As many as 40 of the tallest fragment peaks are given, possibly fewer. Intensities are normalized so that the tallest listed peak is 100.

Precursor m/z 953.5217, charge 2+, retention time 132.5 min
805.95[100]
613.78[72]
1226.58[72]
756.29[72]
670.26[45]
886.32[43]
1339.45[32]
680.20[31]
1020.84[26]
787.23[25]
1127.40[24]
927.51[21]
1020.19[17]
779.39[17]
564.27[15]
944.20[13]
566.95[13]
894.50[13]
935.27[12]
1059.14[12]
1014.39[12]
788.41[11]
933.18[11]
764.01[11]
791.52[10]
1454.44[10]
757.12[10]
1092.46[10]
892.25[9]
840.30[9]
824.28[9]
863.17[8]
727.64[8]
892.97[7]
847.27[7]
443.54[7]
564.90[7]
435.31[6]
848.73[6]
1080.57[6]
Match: [+229.1629]-SEVELVQLVIDGVNY [0.50] or [+229.1629]-SEVELVQIVIDGVNY [0.50]
Leucine and isoleucine cannot be told apart here.
Observed mass: 1905.029 Da
Labelled peaks (top candidate):
566.95	y5
680.20	y6
779.39	y7
892.25	y8
1020.19	y9
787.23	b5
886.32	b6
1014.39	b7
1127.40	b8
1226.58	b9
1339.45	b10
1454.44	b11
944.20	precursor-H2O^2
788.41	b5+i

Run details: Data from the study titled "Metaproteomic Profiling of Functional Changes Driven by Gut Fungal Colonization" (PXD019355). Species of origin: Mus musculus. Sample conditions: material: jejunal tissue. Digestion: trypsin. Instrument = Orbitrap Fusion Lumos; fragmentation = CID. Fragment tolerance: 0.5 m/z.